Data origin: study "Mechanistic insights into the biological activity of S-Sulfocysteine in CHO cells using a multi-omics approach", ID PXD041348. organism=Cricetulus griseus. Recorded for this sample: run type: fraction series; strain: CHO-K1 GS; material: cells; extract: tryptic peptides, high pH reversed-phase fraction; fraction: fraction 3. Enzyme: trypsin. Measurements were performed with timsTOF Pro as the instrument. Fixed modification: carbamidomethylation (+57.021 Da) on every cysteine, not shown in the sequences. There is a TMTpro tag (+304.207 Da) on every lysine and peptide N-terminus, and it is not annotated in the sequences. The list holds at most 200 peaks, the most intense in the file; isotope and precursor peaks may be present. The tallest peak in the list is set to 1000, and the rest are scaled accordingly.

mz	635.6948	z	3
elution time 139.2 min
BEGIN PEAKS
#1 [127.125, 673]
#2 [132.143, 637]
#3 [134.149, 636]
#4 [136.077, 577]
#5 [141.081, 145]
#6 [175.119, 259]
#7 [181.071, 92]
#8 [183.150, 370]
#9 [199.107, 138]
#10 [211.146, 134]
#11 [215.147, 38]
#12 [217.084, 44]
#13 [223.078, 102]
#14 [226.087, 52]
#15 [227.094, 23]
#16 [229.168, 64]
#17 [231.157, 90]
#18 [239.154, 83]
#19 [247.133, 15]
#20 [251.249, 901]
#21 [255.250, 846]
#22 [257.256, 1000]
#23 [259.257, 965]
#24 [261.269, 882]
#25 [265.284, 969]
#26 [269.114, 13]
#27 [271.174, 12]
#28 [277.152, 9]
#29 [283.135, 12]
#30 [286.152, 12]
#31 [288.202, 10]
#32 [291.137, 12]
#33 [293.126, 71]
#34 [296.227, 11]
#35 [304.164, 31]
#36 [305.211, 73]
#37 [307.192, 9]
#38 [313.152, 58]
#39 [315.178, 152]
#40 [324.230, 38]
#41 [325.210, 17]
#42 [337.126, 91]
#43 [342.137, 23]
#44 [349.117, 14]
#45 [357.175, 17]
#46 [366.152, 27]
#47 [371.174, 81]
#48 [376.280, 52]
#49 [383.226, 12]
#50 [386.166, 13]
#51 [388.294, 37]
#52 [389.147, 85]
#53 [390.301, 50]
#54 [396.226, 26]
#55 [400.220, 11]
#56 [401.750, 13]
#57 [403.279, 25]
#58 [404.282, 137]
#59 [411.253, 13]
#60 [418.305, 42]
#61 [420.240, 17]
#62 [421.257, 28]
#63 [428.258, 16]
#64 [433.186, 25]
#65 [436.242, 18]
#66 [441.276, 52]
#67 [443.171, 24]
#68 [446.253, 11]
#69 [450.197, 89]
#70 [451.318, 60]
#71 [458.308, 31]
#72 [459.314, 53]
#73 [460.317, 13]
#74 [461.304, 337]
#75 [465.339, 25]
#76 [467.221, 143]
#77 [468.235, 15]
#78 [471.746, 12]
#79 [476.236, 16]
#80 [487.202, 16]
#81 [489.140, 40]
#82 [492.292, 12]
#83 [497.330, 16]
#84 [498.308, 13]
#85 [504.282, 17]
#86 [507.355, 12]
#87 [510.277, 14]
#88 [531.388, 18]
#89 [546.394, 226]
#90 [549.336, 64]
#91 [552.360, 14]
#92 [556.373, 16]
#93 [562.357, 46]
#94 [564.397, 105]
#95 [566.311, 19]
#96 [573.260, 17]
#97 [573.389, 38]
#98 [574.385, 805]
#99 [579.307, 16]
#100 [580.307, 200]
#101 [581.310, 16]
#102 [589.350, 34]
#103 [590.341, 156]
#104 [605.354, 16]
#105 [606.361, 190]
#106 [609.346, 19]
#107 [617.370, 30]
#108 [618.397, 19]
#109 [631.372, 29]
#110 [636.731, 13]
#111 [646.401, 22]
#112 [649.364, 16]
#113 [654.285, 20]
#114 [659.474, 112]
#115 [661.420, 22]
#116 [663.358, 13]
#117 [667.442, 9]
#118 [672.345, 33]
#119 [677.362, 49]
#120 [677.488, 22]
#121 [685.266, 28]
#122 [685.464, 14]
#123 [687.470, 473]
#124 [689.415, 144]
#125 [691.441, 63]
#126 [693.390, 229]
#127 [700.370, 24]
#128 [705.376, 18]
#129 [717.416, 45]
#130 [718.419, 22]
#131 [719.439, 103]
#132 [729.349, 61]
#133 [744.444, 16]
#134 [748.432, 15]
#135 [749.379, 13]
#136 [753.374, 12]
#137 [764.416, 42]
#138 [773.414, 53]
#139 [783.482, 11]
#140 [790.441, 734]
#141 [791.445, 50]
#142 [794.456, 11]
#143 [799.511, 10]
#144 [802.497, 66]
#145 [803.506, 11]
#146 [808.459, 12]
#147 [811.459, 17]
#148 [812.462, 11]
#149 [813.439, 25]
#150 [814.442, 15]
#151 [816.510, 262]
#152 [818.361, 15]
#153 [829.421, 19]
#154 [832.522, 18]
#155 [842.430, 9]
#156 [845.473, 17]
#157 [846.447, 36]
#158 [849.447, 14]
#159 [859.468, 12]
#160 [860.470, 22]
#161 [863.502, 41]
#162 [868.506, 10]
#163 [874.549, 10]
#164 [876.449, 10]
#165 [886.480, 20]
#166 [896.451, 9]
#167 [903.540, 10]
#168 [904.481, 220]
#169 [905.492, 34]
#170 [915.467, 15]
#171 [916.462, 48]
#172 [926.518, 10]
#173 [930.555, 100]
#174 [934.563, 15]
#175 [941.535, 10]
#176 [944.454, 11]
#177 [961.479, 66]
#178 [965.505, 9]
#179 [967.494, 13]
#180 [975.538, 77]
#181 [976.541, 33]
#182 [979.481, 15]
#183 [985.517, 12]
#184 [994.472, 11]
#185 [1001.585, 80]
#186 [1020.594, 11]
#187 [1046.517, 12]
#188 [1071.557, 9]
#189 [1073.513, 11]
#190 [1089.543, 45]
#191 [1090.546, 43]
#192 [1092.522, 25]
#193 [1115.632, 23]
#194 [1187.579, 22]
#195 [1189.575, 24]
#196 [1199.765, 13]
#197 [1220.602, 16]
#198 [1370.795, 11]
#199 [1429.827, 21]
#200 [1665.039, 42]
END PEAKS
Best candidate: VGLLENANPLIYER [almost certain]
Calculated mass: 1904.0692 Da | Error: -3.5 ppm | Backbone bonds with an ion: 13 of 13 | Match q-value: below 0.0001
Assignments: {"175.119": "y1+", "304.164": "y2+", "467.221": "y3+", "580.307": "y4+", "693.390": "y5+", "790.441": "y6+", "904.481": "y7+", "404.282": "b1+", "461.304": "b2+", "574.385": "b3+", "687.470": "b4+", "816.510": "b5+", "930.555": "b6+", "1001.585": "b7+", "1115.632": "b8+", "286.152": "y2-H2O+", "450.197": "y3-NH3+", "773.414": "y6-NH3+", "886.480": "y7-H2O+", "1071.557": "y9-H2O+", "556.373": "b3-H2O+", "546.394": "a3+", "659.474": "a4+", "357.175": "internal LEN", "136.077": "imm Y", "305.211": "tag ion", "127.125": "reporter", "132.143": "reporter", "134.149": "reporter", "581.310": "y4+ isotope", "791.445": "y6+ isotope", "905.492": "y7+ isotope"}
Likely also present: IMGIPEDEQMGLLR/3 at m/z 636.01, with y2+ 288.202, y4+ 458.308, b2+ 549.336, y5+ 589.350, b3+ 606.361, b4+ 719.439, y7+ 846.447, y8+ 961.479